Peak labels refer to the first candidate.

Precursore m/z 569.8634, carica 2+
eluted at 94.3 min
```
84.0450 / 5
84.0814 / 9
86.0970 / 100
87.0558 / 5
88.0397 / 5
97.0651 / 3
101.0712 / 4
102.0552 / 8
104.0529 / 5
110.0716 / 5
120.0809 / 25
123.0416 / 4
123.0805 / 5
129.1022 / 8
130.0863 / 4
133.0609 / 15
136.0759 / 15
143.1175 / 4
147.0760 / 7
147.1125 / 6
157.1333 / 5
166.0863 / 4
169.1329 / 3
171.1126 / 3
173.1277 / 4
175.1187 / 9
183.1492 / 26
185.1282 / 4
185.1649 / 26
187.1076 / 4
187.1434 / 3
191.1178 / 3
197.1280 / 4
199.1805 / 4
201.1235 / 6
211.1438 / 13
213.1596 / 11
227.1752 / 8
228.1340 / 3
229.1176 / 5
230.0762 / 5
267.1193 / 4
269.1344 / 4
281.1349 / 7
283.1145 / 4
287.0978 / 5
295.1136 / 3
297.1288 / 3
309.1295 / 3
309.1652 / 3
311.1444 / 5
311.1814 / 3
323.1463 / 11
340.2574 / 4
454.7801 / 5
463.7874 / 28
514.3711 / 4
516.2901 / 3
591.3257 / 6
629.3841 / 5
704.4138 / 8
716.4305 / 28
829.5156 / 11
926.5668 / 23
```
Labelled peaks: [(86.0970, "imm(L/I)"), (88.0397, "imm(D)"), (173.1277, "LS-CO internal"), (175.1187, "y(1)"), (183.1492, "IP-CO internal"), (185.1649, "a(2)"), (199.1805, "LL-CO internal"), (201.1235, "LS internal"), (211.1438, "IP internal"), (213.1596, "b(2)"), (227.1752, "LL internal"), (229.1176, "DL internal"), (340.2574, "LLL internal"), (454.7801, "y(8)-H2O²⁺"), (463.7874, "y(8)²⁺"), (514.3711, "y(4)"), (716.4305, "y(6)"), (829.5156, "y(7)"), (926.5668, "y(8)")]
Top hit: VIPLSDLLLR
ID confidence: very high, 99%
Mods: none
Elemental formula: C53H95N13O14
Error: +0.1 ppm
From protein: Uncharacterized protein (GL50803_0042377, A8B390)
Order taken from the database: V1-I2, S5-D6

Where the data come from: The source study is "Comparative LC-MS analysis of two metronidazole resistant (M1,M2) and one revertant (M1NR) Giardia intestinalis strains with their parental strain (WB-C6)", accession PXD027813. Species sampled: Giardia lamblia ATCC 50803. Experimental condition: material: trophozoite cells; medium: TYI-S-33; strain: WB-C6; genotype: parental, metronidazole sensitive. The enzyme used for digestion was trypsin. Mass spectrometer: Q Exactive Plus. Fragmentation method: HCD.